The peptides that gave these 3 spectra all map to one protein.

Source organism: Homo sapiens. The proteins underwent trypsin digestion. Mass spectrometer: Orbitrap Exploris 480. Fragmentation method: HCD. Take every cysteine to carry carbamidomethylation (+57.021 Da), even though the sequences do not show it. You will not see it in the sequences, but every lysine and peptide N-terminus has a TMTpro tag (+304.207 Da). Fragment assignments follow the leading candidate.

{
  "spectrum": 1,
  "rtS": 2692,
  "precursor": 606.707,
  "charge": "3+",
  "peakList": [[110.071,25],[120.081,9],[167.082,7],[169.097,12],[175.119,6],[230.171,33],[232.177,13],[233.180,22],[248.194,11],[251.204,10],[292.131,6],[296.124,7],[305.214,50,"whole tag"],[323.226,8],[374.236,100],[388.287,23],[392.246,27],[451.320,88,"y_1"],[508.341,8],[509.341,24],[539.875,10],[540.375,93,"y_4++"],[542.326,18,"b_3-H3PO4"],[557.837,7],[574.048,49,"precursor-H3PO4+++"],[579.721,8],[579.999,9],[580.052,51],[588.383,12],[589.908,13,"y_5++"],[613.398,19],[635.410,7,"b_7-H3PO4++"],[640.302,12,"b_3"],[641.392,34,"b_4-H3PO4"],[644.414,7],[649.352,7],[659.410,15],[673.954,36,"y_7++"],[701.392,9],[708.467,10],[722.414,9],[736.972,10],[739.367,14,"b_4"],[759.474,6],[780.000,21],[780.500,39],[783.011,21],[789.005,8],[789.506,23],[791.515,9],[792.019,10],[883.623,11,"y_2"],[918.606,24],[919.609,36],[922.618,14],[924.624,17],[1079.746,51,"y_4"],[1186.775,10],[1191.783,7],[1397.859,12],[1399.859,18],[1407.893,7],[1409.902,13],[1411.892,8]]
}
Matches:
* S[Phospho]PAVPVKK - confident

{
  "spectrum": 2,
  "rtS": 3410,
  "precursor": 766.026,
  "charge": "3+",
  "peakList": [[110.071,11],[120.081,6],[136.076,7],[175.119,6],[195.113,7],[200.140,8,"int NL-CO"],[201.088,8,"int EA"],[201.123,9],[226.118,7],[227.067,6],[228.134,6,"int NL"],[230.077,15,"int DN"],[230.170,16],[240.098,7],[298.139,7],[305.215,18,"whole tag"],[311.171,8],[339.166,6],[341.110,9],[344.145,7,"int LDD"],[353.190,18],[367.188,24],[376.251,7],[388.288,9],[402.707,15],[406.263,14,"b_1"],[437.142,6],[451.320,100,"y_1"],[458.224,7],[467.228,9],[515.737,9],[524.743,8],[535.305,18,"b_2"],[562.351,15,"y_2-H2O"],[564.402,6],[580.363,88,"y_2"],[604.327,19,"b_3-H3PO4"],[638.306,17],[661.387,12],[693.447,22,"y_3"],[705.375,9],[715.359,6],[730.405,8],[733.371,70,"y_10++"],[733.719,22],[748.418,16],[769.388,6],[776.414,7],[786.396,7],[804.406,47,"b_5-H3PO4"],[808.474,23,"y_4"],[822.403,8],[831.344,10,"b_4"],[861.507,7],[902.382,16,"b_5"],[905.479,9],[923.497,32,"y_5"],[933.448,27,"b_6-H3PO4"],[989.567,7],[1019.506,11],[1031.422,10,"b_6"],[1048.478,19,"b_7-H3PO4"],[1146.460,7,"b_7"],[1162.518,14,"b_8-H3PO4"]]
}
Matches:
* TES[Phospho]EAEDNLDDLEK - confident

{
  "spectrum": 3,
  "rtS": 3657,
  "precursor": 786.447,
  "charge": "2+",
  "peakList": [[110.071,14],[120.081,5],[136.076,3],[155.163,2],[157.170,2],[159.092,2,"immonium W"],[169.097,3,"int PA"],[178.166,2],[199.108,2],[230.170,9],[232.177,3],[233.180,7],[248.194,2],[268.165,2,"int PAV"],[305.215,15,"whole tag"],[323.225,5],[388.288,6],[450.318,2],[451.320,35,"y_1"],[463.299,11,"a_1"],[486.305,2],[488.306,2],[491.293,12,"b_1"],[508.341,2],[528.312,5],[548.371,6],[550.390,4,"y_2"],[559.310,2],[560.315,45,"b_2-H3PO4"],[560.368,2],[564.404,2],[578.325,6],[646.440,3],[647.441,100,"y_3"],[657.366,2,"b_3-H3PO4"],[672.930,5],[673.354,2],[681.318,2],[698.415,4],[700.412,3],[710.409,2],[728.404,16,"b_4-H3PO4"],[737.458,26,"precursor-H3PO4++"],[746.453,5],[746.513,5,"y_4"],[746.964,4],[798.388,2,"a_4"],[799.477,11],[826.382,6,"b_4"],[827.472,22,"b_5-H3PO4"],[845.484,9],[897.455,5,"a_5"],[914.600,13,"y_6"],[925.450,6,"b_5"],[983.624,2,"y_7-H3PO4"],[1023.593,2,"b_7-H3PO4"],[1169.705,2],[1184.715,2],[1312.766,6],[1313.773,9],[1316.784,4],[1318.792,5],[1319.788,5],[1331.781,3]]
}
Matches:
* WS[Phospho]PAVPVK - confident

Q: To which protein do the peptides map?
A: Serine/arginine repetitive matrix protein 1 (SRRM1, Q8IYB3).

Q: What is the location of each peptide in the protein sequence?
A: WSPAVPVK (780-787), SPAVPVKK (781-788), TESEAEDNLDDLEK (872-885).

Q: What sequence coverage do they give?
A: 23 of 904 amino acid residues (3%).